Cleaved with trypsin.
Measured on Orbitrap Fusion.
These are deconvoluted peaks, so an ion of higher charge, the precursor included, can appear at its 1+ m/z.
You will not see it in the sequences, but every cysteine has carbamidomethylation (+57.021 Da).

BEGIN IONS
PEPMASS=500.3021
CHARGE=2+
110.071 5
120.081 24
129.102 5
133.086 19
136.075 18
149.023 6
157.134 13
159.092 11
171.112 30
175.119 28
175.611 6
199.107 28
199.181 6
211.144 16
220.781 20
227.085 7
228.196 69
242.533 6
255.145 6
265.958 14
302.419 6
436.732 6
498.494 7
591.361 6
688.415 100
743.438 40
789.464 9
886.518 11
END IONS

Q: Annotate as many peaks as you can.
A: 175.119 y1 +R, 591.361 y5, 688.415 y6 +P, 789.464 y7 +T, 886.518 y8 +P, 211.144 b2 +IP, 120.081 immonium F

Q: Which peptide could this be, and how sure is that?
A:
1) IPTPGFVLR - confident, 99%

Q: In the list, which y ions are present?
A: y1, y5, y6, y7 and y8.

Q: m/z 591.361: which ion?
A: m/z 591.361 is due to y5, that is, the last 5 residues (GFVLR), charge 1+.

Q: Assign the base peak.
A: For m/z 688.415, the assignment is y6: the last 6 residues (PGFVLR), charge 1+.